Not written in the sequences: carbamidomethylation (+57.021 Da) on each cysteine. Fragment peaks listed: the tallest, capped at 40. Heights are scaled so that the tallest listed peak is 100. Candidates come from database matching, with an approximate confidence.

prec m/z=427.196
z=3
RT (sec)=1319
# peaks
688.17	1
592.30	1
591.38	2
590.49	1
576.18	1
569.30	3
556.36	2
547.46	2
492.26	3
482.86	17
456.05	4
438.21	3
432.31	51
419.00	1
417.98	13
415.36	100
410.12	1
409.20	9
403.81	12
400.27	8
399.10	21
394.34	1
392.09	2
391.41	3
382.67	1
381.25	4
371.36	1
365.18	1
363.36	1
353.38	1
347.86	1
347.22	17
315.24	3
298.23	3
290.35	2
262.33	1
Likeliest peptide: EGETGLHM(+15.99)FSR
Chance of being right: 99%
Next best: -
Calculated monoisotopic mass: 1278.5663 Da
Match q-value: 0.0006
Precursor neutral mass: 1278.566 Da
Order not fixed by the main ion series: E1-E3, H7-M8, F9-R11
Peaks accounted for:
298.23,b3-H2O
347.22,y5(2+)
391.41,y3-H2O
399.10,b4-H2O
400.27,b4-H2O M+1
403.81,y6(2+)
409.20,y3
410.12,y3 M+1
432.31,y7(2+)
482.86,y8(2+)
569.30,b6-H2O

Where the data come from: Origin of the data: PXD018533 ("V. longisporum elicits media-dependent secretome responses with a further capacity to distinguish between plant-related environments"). The origin of the sample is Verticillium longisporum. Sample details: strain: Vl43; material: culture supernatant (exoproteome); medium: simulated xylem medium; time: 4 days in test medium after 4 days pre-culture. Protein digestion was performed with trypsin. Fragmentation was carried out by CID, with LTQ Orbitrap Velos as the instrument. Low-resolution MS/MS; allow 0.5 m/z on fragment masses.